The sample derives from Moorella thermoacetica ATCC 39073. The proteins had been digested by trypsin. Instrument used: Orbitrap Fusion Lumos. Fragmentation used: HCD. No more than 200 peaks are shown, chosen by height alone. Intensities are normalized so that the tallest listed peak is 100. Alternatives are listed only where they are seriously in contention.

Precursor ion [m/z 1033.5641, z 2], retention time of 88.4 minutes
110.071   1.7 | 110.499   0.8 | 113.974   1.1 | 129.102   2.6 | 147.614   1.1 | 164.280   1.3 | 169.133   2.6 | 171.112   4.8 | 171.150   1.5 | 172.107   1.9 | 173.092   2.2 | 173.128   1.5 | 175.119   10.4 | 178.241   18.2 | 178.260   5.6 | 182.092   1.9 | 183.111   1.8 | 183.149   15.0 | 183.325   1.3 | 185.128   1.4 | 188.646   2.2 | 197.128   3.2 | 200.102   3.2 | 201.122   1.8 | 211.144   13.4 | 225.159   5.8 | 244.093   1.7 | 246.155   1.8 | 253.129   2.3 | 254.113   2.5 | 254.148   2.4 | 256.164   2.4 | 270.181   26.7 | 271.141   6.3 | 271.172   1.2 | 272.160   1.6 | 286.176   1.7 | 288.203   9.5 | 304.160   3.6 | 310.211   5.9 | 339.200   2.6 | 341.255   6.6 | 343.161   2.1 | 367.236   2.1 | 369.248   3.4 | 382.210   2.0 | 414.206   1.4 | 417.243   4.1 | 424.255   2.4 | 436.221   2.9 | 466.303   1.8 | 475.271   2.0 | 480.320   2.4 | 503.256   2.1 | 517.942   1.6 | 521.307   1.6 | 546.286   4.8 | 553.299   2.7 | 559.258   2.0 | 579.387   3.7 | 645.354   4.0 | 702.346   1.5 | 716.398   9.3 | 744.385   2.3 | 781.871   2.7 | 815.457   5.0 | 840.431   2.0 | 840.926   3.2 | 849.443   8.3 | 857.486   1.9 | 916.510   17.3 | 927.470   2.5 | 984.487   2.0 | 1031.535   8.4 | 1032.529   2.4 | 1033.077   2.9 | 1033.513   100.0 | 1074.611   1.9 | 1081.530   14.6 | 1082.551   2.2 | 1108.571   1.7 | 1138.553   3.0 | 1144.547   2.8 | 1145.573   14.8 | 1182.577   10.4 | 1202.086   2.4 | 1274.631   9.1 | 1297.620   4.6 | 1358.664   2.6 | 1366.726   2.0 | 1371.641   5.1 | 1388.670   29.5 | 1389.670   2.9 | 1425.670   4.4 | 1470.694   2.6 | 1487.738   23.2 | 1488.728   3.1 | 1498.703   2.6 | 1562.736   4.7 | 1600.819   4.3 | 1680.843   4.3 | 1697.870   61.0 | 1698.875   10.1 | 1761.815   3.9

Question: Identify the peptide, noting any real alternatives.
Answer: LGVVPIVNENDTVAVEEIR
Estimated probability: 99%

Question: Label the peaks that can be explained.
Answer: 169.133 is internal-VP-CO, 171.112 is b2, 173.128 is internal-TV-CO, 175.119 is y1, 183.111 is internal-TV-H2O, 183.149 is internal-PI-CO, 197.128 is internal-VP, 201.122 is internal-TV, 211.144 is internal-PI, 244.093 is internal-NE, 254.148 is internal-TVA-H2O, 256.164 is internal-GVV, 270.181 is b3, 271.172 is y2-NH3, 272.160 is internal-TVA, 288.203 is y2, 310.211 is internal-VPI, 341.255 is a4, 343.161 is internal-VNE, 369.248 is b4, 417.243 is y3, 424.255 is internal-PIVN, 466.303 is b5, 546.286 is y4, 553.299 is internal-PIVNE, 579.387 is b6, 645.354 is y5, 716.398 is y6, 744.385 is y13^2+, 815.457 is y7, 840.431 is y15-H2O^2+, 840.926 is y15-NH3^2+, 849.443 is y15^2+, 916.510 is y8, 1031.535 is y9, 1032.529 is y9 M+1, 1145.573 is y10, 1274.631 is y11, 1371.641 is y12-NH3, 1388.670 is y12, 1389.670 is y12 M+1, 1470.694 is y13-NH3, 1487.738 is y13, 1488.728 is y13 M+1, 1600.819 is y14, 1680.843 is y15-NH3, 1697.870 is y15, 1698.875 is y15 M+1
Looks chimeric with: QAALSLLDAGADVIAQHQDTPGPQQAAQER [z=3] - 200.102 is b2, 271.141 is b3, 304.160 is y2, 503.256 is y4, 927.470 is y8, 984.487 is y9, 1297.620 is y12, 1425.670 is y13, 1562.736 is y14, 1761.815 is y16